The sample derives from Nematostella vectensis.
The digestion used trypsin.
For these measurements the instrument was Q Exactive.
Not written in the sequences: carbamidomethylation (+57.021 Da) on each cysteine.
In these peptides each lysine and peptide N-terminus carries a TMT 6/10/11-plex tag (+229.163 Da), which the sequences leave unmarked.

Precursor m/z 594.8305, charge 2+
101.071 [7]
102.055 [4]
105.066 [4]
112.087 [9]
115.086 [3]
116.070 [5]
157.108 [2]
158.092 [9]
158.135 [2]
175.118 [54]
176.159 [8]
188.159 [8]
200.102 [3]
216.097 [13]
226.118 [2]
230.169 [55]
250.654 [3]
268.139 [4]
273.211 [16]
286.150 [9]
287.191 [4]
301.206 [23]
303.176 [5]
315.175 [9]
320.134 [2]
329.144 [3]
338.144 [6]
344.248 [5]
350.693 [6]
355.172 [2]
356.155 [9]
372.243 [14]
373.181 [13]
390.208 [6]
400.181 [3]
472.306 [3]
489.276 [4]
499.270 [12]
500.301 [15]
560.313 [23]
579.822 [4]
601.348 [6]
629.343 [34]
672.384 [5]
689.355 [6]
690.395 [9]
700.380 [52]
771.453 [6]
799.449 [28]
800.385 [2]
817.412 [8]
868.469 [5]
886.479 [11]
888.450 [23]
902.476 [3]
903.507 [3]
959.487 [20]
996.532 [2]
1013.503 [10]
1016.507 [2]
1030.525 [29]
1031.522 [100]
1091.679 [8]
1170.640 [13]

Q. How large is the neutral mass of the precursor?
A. The expression (m/z − 1.00728) × 2 evaluates to 1187.646 Da.

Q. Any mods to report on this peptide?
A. Negative.

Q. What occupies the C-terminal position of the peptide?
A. It is arginine (R).

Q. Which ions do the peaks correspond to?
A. {"y1+ +R": 175.118, "y2+ +Q": 303.176, "y3+ +S": 390.208, "y4+ +V": 489.276, "y5+ +A": 560.313, "y6+ +E": 689.355, "y7+ +Q": 817.412, "y8+ +A": 888.450, "b1+ +A": 301.206, "b2+ +A": 372.243, "b3+ +Q": 500.301, "b4+ +E": 629.343, "b5+ +A": 700.380, "b6+ +V": 799.449, "b7+ +S": 886.479, "y1-H2O+": 157.108, "y1-NH3+": 158.092, "y2-NH3+": 286.150, "y3-NH3+": 373.181, "y7-NH3+": 800.385, "b7-H2O+": 868.469, "b8-H2O+": 996.532, "a1+": 273.211, "a2+": 344.248, "a3+": 472.306, "a4+": 601.348, "a5+": 672.384, "a6+": 771.453, "int(AQ)": 200.102, "int(SQ)": 216.097, "int(AQE)": 329.144, "int(AQEA)": 400.181, "Q immonium": 101.071, "E immonium": 102.055, "R-NH3 immonium": 112.087, "whole tag": 230.169}

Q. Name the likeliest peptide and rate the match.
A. AAQEAVSQR 99%

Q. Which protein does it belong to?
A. protein disulfide-isomerase (NEMVEDRAFT_v1g117546, A7SGL1), residues 117 to 125.

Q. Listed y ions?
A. y1, y2, y3, y4, y5, y6, y7 and y8.

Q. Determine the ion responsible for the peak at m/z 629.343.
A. mz=629.343; ion=b4+; description=the first 4 residues (AAQE), charge 1+